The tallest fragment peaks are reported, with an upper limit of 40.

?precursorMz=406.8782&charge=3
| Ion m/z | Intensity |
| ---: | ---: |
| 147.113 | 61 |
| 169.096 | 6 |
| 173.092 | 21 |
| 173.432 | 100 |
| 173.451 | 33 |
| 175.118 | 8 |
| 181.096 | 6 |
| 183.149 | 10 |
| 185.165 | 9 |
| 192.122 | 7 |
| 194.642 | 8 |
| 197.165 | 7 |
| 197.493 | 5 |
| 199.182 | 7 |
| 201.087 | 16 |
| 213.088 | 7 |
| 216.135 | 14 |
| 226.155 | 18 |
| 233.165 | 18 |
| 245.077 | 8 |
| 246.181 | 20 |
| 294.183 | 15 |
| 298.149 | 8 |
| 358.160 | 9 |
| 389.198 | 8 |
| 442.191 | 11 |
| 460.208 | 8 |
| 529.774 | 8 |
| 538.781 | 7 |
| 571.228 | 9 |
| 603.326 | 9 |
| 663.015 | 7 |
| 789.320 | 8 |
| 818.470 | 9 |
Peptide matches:
  AAEESKDEIVK [very high, 98%]
Mods: none
Formula: C51H87N13O21
Calculated monoisotopic mass: 1217.6139 Da
Precursor mass error: -1.0 ppm
Bond coverage: 5 of 10
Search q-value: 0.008
Measured neutral mass: 1217.613 Da
Interpreted peaks: 147.113 is y(1), 246.181 is y(2), 358.160 is internal DEI, 529.774 is y(9)-H2O++, 538.781 is y(9)++, 603.326 is y(5), 818.470 is y(7)

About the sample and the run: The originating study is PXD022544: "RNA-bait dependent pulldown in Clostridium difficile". Species sampled: Clostridioides difficile 630. Conditions of this sample: strain: 630; material: cell lysate; extract: RNA-bait pull-down eluate (streptavidin beads). The peptides result from digestion with trypsin. Instrument used: Orbitrap Fusion. Fragmentation used: HCD.